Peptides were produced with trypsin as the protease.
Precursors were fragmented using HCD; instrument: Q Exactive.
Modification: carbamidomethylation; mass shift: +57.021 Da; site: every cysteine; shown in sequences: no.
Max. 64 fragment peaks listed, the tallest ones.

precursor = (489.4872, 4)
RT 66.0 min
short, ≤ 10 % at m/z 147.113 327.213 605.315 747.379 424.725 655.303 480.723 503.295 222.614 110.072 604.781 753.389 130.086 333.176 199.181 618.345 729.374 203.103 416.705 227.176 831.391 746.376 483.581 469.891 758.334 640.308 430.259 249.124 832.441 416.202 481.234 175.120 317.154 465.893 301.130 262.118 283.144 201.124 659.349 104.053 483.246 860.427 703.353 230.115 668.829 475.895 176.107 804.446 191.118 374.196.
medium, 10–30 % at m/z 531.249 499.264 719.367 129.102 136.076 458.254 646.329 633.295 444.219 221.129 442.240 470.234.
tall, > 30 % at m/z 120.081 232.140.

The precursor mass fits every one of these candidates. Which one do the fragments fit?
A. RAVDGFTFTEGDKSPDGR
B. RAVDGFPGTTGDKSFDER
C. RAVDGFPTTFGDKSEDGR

A
b and y ions with a match: 17 for A, 6 for B and 7 for C.

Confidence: very strong
Identified fragments:
m/z 120.081: immonium F
m/z 175.120: y1
m/z 221.129: int(FT-CO)
m/z 222.614: y4²⁺
m/z 232.140: y2
m/z 249.124: int(FT)
m/z 327.213: b3
m/z 374.196: b7²⁺
m/z 416.202: y8²⁺
m/z 442.240: b4
m/z 444.219: y4
m/z 480.723: y9²⁺
m/z 499.264: b5
m/z 531.249: y5
m/z 604.781: y11²⁺
m/z 646.329: b6
m/z 655.303: y12²⁺
m/z 659.349: y6
m/z 729.374: b7-H2O
m/z 747.379: b7
m/z 831.391: y8